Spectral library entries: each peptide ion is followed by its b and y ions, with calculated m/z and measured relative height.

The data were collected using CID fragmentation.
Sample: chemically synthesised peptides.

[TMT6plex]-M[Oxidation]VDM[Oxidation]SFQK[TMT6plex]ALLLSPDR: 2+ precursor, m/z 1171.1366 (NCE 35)
474.231 25 y4
591.301 25 b3
875.990 100 y13(2+)
1084.081 25 b15(2+)
1750.972 50 y13
1868.043 25 b12

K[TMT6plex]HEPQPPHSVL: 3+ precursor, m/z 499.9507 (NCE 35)
231.170 4 y2
248.166 35 b2(2+)
312.687 100 b3(2+)
318.202 3 y3
325.187 1 y6(2+)
361.213 4 b4(2+)
389.216 3 y7(2+)
425.243 23 b5(2+)
437.743 86 y8(2+)
455.261 12 y4
473.769 10 b6(2+)
495.324 13 b2
522.295 21 b7(2+)
552.314 4 y5
570.793 22 y10(2+)
590.825 40 b8(2+)
624.367 58 b3
634.341 17 b9(2+)
649.367 39 y6
683.875 9 b10(2+)
849.478 3 b5
874.478 30 y8
1003.521 1 y9

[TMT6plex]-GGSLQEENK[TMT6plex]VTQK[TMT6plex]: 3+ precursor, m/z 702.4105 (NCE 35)
287.192 4 b1
344.213 4 b2
376.276 43 y1
431.245 17 b3
504.334 30 y2
531.358 35 y5(2+)
544.329 22 b4
588.379 100 y6(2+)
605.382 100 y3
652.901 100 y7(2+)
672.388 35 b5
704.450 9 y4
717.422 17 y8(2+)
750.925 74 b10(2+)
781.451 13 y9(2+)
801.430 91 b6
837.993 22 y10(2+)
865.478 39 b12(2+)
881.509 22 y11(2+)
910.020 26 y12(2+)
930.473 65 b7
1044.516 17 b8
1061.708 22 y5
1175.751 4 y6

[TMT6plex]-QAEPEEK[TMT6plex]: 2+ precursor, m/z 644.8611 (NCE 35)
358.229 24 b1
376.276 21 y1
429.266 17 b2
505.318 21 y2
558.308 91 b3
634.361 2 y3
731.414 100 y4
784.404 17 b5
860.456 16 y5
913.446 16 b6
931.493 44 y6

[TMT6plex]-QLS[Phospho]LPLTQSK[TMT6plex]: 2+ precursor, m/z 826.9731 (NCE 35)
358.229 21 b1
376.276 27 y1
403.253 1 y5(2+)
463.308 11 y2
471.313 24 b2
508.321 2 y7(2+)
591.366 7 y3
591.820 4 y8(2+)
638.311 50 b3
648.362 1 y9(2+)
692.414 16 y4
751.395 33 b4
805.498 22 y5
902.551 100 y6
961.532 7 b6
1015.635 52 y7
1062.580 1 b7
1182.633 8 y8
1190.638 4 b8
1277.670 8 b9
1295.717 7 y9

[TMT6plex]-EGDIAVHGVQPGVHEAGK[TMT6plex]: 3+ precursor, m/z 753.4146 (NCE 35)
359.213 8 b1
376.276 10 y1
385.722 15 y5(2+)
433.297 20 y2
435.256 3 y6(2+)
463.766 2 y7(2+)
476.258 22 b7(2+)
504.334 62 y3
512.293 65 y8(2+)
531.261 33 b3
554.303 32 b9(2+)
576.322 5 y9(2+)
618.333 100 b10(2+)
625.856 5 y10(2+)
633.377 29 y4
644.345 6 b4
654.367 35 y11(2+)
666.859 7 b11(2+)
695.370 24 b12(2+)
715.382 27 b5
722.897 75 y12(2+)
744.904 41 b13(2+)
770.436 36 y5
772.431 9 y13(2+)
807.949 6 y14(2+)
813.433 21 b14(2+)
814.451 53 b6
864.491 31 y15(2+)
869.504 7 y6
877.955 12 b15(2+)
913.473 20 b16(2+)
926.526 9 y7
941.984 5 b17(2+)
950.516 5 y17(2+)
951.510 25 b7
1008.531 7 b8
1023.578 63 y8
1107.600 11 b9
1151.637 3 y9
1235.658 22 b10
1307.727 2 y11
1332.711 3 b11
1488.801 1 b13

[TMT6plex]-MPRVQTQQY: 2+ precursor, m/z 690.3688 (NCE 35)
310.140 4 y2
361.211 30 b1
421.249 6 b5(2+)
438.198 5 y3
458.263 5 b2
471.773 4 b6(2+)
510.267 1 y8(2+)
535.803 29 b7(2+)
539.246 2 y4
599.832 100 b8(2+)
614.365 7 b3
667.305 16 y5
713.433 4 b4
841.492 9 b5
922.474 1 y7
942.539 5 b6
1019.527 78 y8
1070.598 18 b7
1198.656 2 b8

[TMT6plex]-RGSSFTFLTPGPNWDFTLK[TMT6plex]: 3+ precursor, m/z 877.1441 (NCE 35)
376.276 13 y1
386.271 1 b1
433.240 4 b6(2+)
489.360 9 y2
506.774 14 b7(2+)
563.316 20 b8(2+)
590.407 13 y3
613.840 39 b9(2+)
617.357 2 b4
625.343 12 y8(2+)
653.853 6 y9(2+)
662.367 3 b10(2+)
690.877 8 b11(2+)
702.380 100 y10(2+)
737.476 26 y4
739.404 4 b12(2+)
752.904 17 y11(2+)
764.425 2 b5
796.425 10 b13(2+)
852.503 17 y5
865.473 6 b6
889.465 3 b14(2+)
933.504 1 y14(2+)
946.978 26 b15(2+)
1007.038 2 y15(2+)
1012.541 5 b7
1020.512 11 b16(2+)
1038.582 9 y6
1050.554 1 y16(2+)
1071.036 3 b17(2+)
1125.625 9 b8
1127.578 7 b18(2+)
1152.625 2 y7
1226.673 34 b9
1249.678 4 y8
1306.699 5 y9
1380.747 4 b11
1403.752 22 y10
1504.800 2 y11